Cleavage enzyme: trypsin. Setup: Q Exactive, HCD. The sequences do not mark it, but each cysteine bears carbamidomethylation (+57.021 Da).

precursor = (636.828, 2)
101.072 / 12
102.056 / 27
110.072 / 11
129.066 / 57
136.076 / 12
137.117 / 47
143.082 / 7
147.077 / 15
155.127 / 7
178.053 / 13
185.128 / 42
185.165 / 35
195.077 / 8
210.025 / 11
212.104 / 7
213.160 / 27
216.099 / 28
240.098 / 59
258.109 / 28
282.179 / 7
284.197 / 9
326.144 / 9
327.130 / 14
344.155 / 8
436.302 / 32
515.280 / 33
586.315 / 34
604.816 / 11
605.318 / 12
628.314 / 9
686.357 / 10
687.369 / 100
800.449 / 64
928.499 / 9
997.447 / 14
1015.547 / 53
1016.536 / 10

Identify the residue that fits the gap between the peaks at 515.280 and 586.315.
The two peaks differ by 71.035; this matches alanine (A), residue mass 71.037.

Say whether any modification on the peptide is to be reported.
Yes. Modification list: a heavy SILAC label on R11.

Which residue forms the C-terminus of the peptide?
The residue is arginine (R).

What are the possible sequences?
EQSQLTATQTR(+10), 0.99

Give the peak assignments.
101.072: immonium Q
102.056: a(1)
185.128: y(1)
216.099: QS internal
240.098: b(2)-H2O
258.109: b(2)
326.144: QSQ-H2O internal
327.130: b(3)-H2O
344.155: QSQ internal
515.280: y(4)
586.315: y(5)
628.314: precursor-NH3(2+)
687.369: y(6)
800.449: y(7)
928.499: y(8)
1015.547: y(9)

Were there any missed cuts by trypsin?
Missed cleavages: none.

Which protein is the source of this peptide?
Pre-mRNA-processing-splicing factor 8 (PRPF8, Q6P2Q9, Homo sapiens), residues 2035 to 2045.